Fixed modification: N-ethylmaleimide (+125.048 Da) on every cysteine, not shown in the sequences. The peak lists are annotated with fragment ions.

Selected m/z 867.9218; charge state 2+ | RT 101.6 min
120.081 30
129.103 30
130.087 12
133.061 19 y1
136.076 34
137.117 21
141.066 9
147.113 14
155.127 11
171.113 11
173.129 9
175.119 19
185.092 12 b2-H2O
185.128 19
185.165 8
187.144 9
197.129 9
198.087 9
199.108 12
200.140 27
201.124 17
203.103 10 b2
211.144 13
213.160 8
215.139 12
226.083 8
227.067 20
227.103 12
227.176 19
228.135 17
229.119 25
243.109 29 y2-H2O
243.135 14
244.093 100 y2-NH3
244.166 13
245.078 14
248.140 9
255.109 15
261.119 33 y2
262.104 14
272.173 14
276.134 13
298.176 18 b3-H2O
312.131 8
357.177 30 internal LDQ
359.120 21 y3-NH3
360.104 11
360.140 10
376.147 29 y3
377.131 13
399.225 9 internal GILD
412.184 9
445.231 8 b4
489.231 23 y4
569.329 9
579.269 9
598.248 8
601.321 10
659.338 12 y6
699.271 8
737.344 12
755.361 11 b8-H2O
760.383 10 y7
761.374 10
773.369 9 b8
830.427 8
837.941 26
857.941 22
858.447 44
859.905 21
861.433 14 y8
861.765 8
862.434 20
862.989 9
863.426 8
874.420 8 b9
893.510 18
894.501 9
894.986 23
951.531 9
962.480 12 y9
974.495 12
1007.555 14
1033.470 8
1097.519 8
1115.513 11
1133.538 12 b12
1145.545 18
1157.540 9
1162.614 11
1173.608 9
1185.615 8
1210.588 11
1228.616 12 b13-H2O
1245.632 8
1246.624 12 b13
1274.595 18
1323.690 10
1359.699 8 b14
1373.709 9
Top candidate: TTLEN(deam)GGVTTTGILDQN, fairly high, 95%
Elemental formula: C71H119N19O31
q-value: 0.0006
Order taken from the database: L3-E4, N5-V8

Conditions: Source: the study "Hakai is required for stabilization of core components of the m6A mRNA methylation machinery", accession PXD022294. The sample was prepared from Drosophila melanogaster. Sample conditions: strain: S2R+; material: cells; silac mix: Hakai knockdown (heavy) vs lacZ control knockdown (light), forward. Peptides were produced with trypsin as the protease. Recorded with HCD fragmentation (instrument: Q Exactive Plus).